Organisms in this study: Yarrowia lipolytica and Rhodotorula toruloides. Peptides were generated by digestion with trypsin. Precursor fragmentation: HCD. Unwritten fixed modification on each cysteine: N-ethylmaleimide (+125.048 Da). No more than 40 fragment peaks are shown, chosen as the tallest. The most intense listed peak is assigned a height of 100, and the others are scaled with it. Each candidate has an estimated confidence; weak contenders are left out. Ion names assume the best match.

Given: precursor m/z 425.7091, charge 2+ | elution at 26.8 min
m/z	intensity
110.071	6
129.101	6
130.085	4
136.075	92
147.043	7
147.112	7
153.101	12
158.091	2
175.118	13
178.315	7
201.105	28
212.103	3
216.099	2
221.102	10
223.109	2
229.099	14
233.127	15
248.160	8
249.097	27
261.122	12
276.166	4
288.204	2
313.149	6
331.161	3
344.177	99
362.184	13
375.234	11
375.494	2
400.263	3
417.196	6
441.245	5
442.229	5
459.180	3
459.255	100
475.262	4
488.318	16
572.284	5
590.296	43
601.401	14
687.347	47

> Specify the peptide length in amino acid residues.
It has 7 residues.

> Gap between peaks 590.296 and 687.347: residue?
Observed difference: 97.051. Matching residue: proline (P). Residue mass: 97.053.

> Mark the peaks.
147.112 -> y1 +K | 248.160 -> y2 +T | 459.255 -> y4 +PN | 590.296 -> y5 +M | 687.347 -> y6 +P | 344.177 -> y6++ | 261.122 -> b2 +YP | 129.101 -> y1-H2O | 130.085 -> y1-NH3 | 441.245 -> y4-H2O | 442.229 -> y4-NH3 | 572.284 -> y5-H2O | 233.127 -> a2 | 417.196 -> precursor-NH3++ | 201.105 -> internal-PM-CO | 212.103 -> internal-PN | 216.099 -> internal-NT | 229.099 -> internal-PM | 313.149 -> internal-PNT | 136.075 -> imm Y

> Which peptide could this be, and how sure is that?
YPMPNTK
Confidence: 0.99

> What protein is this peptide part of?
asparagine--tRNA ligase (FGENESH: predicted gene_2.193, A0A0K3C8H1, Rhodotorula toruloides), residues 136 to 142 (not unique: other genes encoding it, 3).

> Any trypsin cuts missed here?
It has none.

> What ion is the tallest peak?
m/z 459.255 is y4: the last 4 residues (PNTK), charge 1+.

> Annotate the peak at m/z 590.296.
Peak m/z 590.296 -> y5: the last 5 residues (MPNTK), charge 1+.